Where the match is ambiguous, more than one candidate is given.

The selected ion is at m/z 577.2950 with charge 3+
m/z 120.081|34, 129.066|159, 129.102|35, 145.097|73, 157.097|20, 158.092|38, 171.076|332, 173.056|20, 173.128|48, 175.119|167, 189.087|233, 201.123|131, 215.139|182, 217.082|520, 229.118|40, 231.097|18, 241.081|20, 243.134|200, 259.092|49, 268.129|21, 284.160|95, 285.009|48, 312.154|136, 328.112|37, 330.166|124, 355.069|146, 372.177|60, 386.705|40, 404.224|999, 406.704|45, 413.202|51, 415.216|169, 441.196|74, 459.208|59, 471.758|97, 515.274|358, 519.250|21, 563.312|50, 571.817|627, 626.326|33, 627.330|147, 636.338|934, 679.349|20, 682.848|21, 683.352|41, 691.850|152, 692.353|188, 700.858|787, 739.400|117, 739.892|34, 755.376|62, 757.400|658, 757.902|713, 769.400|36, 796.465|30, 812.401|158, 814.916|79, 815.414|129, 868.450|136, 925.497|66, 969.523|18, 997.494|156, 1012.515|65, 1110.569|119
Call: TDLEELSLGPRDAGTR (almost certain, 99%)
Modifications: none; Formula: C71H120N22O28; Calculated mass: 1728.8642 Da; Protein: Arfaptin-2 (ARFIP2, P53365); Position in protein: 240-255; Taxon: Homo sapiens; Precursor neutral mass: 1728.863 Da
What each peak is: 404.224 y(4), 636.338 y(12)++, 700.858 y(13)++, 757.902 y(14)++ 13C, 757.400 y(14)++, 571.817 y(11)++, 217.082 b(2), 515.274 y(10)++, 189.087 a(2), 243.134 LE internal, 692.353 y(13)-H2O++ 13C, 215.139 LE-CO internal, 415.216 y(8)++, 175.119 y(1), 129.066 AG internal, 812.401 y(8)-NH3, 691.850 y(13)-H2O++, 627.330 y(12)-H2O++, 312.154 b(3)-H2O, 201.123 LS internal, 815.414 y(15)++ 13C, 330.166 b(3), 471.758 y(9)++, 814.916 y(15)++, 441.196 b(4)-H2O, 1012.515 y(10)-NH3, 755.376 y(7)-NH3, 372.177 LEE internal, 459.208 b(4), 259.092 EE internal, 173.128 LS-CO internal, 406.704 y(8)-NH3++, 386.705 y(7)++, 229.118 DL internal, 158.092 y(1)-NH3, 519.250 y(5), 241.081 EE-H2O internal, 231.097 EE-CO internal

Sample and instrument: Origin (species): Homo sapiens. Protein digestion was performed with trypsin. How were the ions fragmented? By HCD.